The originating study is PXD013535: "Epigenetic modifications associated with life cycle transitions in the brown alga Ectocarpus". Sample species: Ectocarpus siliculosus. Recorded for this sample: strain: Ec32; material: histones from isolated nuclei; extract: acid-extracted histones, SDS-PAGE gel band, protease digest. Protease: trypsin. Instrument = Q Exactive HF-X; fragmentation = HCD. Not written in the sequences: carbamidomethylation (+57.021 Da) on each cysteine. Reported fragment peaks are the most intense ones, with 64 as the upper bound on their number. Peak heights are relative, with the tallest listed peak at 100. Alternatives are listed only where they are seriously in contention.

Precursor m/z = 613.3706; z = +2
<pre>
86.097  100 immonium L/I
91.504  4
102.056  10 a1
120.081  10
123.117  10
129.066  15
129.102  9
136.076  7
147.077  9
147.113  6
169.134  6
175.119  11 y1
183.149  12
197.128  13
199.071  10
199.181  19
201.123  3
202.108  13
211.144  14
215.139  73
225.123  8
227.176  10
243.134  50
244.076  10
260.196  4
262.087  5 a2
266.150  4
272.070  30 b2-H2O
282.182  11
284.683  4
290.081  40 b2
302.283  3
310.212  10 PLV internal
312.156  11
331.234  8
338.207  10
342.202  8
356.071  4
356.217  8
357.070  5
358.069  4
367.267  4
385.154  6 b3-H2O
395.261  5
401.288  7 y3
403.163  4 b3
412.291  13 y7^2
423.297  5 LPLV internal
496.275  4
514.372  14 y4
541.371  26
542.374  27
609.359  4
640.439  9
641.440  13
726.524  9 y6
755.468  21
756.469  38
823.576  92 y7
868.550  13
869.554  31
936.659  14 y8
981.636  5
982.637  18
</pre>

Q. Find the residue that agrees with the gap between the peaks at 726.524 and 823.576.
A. The two peaks differ by 97.052; this matches proline (P), residue mass 97.053.

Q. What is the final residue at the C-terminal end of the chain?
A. R, that is, arginine.

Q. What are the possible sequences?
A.
1) ECLPLVIIIR [99%]
Probably co-isolated: EIIIDVPLALK [z=2] - 147.11: y1 | 243.13: b2 | 260.20: y2 | 331.23: y3 | 356.22: b3 | 541.37: y5 | 640.44: y6 | 755.47: y7 | 868.55: y8 | 981.64: y9